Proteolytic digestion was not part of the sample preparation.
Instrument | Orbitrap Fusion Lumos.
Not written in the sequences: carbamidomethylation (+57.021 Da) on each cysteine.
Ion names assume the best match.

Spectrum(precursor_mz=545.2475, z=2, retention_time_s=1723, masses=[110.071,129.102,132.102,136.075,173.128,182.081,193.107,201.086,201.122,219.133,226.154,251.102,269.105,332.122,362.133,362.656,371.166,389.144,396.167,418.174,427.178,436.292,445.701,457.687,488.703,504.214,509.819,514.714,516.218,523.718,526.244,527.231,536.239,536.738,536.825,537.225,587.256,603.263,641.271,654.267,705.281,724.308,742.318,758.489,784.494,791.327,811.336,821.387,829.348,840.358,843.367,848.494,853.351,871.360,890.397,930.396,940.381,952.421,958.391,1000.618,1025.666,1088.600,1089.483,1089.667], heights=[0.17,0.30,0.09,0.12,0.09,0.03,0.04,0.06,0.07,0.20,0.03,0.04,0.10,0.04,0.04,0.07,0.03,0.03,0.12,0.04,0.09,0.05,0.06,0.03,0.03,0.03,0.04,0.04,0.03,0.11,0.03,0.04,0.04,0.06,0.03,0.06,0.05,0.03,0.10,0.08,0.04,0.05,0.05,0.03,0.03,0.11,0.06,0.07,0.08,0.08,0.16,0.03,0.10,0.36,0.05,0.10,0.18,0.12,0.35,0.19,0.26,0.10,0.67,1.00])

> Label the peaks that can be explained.
y(1) 132.102
y(2) 219.133
y(7) 821.387
y(8) 952.421
b(2) 269.105
b(4) 526.244
b(5) 641.271
b(6) 742.318
b(7) 871.360
b(8) 958.391
y(2)-H2O 201.122
b(6)-H2O 724.308
b(6)-H2O²⁺ 362.656
b(7)-H2O 853.351
b(7)-H2O²⁺ 427.178
b(8)-H2O 940.381
a(7) 843.367
a(8) 930.396
parent-H2O²⁺ 536.239
parent-NH3²⁺ 536.738
parent 1089.483
int. MKED 504.214
immonium H 110.071

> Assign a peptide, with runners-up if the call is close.
HMKEDTESL - very high